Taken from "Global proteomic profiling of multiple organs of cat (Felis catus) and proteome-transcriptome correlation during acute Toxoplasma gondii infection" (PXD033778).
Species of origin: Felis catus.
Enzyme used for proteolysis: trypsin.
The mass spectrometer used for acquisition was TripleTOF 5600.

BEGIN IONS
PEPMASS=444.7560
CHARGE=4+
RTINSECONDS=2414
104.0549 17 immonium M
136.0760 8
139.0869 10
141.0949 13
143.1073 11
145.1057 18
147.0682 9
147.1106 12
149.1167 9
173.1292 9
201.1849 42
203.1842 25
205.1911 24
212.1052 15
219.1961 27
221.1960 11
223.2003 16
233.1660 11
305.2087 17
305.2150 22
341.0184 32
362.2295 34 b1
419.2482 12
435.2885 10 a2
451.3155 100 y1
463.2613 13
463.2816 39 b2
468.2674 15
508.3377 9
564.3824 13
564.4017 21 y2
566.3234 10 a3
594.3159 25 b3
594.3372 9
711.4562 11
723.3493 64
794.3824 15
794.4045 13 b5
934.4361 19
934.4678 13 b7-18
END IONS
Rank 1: (itraq8)-GTMEAASLFLK(itraq8) (99%)
Molecular formula: C66[13C]14H134N18[15N]2O22S; Error: -9.2 ppm; Bond coverage: 6 of 10; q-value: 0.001; Organism: Felis catus; Measured neutral mass: 1774.995 Da; Order not fixed by the main ion series: E4-A5, A6-F9